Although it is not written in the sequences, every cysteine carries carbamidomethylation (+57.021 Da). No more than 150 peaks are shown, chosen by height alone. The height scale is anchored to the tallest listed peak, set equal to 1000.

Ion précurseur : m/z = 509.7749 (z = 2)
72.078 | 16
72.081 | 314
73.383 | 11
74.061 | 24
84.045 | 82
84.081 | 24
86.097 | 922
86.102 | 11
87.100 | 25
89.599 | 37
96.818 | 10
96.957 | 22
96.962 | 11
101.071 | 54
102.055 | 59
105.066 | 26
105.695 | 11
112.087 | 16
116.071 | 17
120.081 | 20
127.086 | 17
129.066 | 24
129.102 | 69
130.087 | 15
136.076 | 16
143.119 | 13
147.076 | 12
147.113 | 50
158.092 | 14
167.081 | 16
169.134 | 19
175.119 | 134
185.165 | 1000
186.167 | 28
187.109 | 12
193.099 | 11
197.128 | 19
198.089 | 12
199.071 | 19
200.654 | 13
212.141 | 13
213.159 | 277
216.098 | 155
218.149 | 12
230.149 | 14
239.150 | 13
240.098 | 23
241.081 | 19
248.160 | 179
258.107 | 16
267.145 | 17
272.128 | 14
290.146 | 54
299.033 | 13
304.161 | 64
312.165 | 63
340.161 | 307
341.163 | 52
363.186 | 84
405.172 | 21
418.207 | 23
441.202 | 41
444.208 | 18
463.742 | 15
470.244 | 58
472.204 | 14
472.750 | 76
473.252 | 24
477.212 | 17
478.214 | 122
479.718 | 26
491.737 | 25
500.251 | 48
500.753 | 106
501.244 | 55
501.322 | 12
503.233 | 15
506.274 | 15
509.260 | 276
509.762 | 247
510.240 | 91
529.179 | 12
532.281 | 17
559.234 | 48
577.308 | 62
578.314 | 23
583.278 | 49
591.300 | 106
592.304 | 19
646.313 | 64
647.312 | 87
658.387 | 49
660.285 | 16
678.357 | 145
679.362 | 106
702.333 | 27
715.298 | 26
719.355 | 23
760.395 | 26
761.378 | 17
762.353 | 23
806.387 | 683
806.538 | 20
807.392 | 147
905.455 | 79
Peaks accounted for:
m/z 147.113: y1
m/z 248.160: y2
m/z 363.186: y3
m/z 478.214: y4
m/z 591.300: y5
m/z 719.355: y6
m/z 806.387: y7
m/z 905.455: y8
m/z 213.159: b2
m/z 129.102: y1-H2O
m/z 130.087: y1-NH3
m/z 230.149: y2-H2O
m/z 702.333: y6-NH3
m/z 185.165: a2
m/z 187.109: internal VS
m/z 198.089: internal SQ-H2O
m/z 216.098: internal SQ
m/z 444.208: internal SQID
m/z 472.204: internal QIDN[Deamidated]
m/z 72.081: imm V
m/z 74.061: imm T
m/z 84.045: imm Q-NH3
m/z 84.081: imm K-NH3
m/z 86.097: imm L/I
m/z 101.071: imm Q
m/z 87.100: imm L/I isotope
m/z 186.167: a2 isotope
m/z 592.304: y5 isotope
m/z 807.392: y7 isotope
Ranking: {"LVSQIDN[Deamidated]TK": "99%"}
PTMs: deamidation on N7
Chemical formula: C43H75N11O17
Monoisotopic mass: 1017.5342 Da
Mass error: +1.0 ppm
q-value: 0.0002
Residues whose order the peaks leave open: none

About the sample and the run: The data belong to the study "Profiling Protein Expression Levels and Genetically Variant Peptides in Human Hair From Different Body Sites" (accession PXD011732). Biological source: Homo sapiens. The digest was prepared with trypsin. Instrument: Q Exactive, HCD.